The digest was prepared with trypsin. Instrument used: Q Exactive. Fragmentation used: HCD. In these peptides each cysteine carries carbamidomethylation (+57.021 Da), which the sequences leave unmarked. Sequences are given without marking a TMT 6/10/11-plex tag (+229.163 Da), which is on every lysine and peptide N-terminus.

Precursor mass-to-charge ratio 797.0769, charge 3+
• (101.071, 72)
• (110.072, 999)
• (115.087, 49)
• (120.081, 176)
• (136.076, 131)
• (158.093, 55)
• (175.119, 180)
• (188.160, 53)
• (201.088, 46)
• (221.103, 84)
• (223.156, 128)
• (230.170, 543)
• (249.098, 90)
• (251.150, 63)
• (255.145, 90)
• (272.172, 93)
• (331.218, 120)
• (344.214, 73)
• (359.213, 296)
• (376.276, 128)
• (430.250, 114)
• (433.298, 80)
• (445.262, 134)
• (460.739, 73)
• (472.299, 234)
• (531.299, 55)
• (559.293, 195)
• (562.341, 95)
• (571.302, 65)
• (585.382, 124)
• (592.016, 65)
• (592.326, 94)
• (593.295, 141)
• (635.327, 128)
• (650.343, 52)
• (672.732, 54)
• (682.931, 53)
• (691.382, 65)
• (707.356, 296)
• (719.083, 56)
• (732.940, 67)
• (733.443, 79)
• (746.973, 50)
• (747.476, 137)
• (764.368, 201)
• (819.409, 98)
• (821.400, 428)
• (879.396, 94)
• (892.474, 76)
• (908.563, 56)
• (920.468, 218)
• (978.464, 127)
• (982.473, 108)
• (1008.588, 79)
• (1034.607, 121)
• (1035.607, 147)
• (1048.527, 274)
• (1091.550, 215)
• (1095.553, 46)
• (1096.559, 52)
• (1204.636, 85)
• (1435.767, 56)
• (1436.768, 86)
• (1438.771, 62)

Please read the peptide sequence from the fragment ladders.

The precursor ion (m/z 797.0769, charge 3+) has a neutral mass of 2388.209 Da.

y series, read from the C-terminus, beginning at water plus a proton (19.018):
y1 175.119: +156.101 = R
y ion 635.327: +460.208 = an unresolved gap
y ion 764.368: +129.041 = E
y ion 879.396: +115.028 = D
y ion 978.464: +99.068 = V
y ion 1091.550: +113.086 = L/I
y ion 1204.636: +113.086 = L/I
Subtract the last y ion from the whole peptide (MH+): 1184.58 = an unresolved gap

b ions in order from the N-terminus, measured from a proton (1.007):
b1 344.214: +343.207 = N with the terminal +229.16
b2 445.262: +101.048 = T
b3 592.326: +147.064 = F
b4 707.356: +115.030 = D
b5 821.400: +114.044 = N
b6 920.468: +99.068 = V
b7 1048.527: +128.059 = Q

Between the cleavages of b 1048.527 and y 1204.636, by the precursor mass: 137.06 = H

Result: NTFDNVQHLLVDE[460.208]R, incomplete where a mass is shown. L = Leu or Ile.

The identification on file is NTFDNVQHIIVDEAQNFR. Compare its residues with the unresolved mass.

- AQNF: calculated 460.207, observed 460.208
The peptide's calculated mass is 2388.203 Da.

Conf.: 99%
Interpreted peaks:
m/z 110.07: immonium H
m/z 230.17: whole tag
m/z 821.40: b5
m/z 707.36: b4
m/z 1048.53: b7
m/z 920.47: b6
m/z 1091.55: y9
m/z 764.37: y6
m/z 175.12: y1
m/z 120.08: immonium F
m/z 593.30: b8 2+
m/z 445.26: b2
m/z 223.16: internal HI-CO
m/z 635.33: y5
m/z 978.46: y8
m/z 879.40: y7
m/z 592.33: b3
m/z 1204.64: y10
m/z 892.47: a6
m/z 344.21: b1
m/z 101.07: immonium Q
m/z 251.15: internal HI
m/z 158.09: y1-NH3
m/z 201.09: internal EA
Probably co-isolated: EAEPYYLLLPR/2 at m/z 796.95, with y2 272.17, b2 430.25, b3 559.29, b5 819.41, b6 982.47, y8 1034.61, b7 1095.55